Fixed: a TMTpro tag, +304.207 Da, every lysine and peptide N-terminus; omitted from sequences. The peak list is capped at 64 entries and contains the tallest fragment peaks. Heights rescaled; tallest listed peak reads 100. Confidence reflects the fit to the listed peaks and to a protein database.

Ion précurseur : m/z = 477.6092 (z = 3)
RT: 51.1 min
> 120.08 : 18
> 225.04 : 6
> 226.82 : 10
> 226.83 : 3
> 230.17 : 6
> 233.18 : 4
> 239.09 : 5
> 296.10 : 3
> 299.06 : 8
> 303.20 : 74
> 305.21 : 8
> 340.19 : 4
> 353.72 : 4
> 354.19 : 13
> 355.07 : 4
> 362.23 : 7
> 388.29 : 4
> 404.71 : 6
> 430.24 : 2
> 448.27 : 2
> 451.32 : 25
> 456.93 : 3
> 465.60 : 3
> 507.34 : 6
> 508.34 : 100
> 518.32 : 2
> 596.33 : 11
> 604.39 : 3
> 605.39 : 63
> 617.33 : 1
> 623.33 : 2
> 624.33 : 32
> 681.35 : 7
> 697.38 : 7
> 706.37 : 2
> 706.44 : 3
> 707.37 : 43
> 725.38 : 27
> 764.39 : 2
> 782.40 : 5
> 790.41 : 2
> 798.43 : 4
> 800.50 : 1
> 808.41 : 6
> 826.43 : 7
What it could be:
* GDFTTPGK	99%
Modifications: only the fixed ones
Error: -0.3 ppm
Taxon: Bdellovibrio bacteriovorus
Neutral mass: 1429.806 Da
Order not fixed by the main ion series: D2-F3
Peak assignments: {"F immonium": 120.08, "y3²⁺": 303.20, "intact tag": 305.21, "y4²⁺": 353.72, "b1": 362.23, "y1": 451.32, "y2": 508.34, "a3": 596.33, "y3": 605.39, "b3": 624.33, "a4": 697.38, "y4": 706.44, "b4-H2O": 707.37, "b4": 725.38, "a5": 798.43, "b5-H2O": 808.41, "b5": 826.43}

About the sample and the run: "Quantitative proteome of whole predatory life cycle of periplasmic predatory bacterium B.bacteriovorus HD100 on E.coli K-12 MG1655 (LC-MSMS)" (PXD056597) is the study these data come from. Sample: Bdellovibrio bacteriovorus HD100. Recorded for this sample: strain: HD100 and K-12 MG1655; material: cell pellet; genotype: wild type; medium: Ca/HEPES buffer. Protease for the digest: trypsin. The instrument used was Orbitrap Fusion Lumos.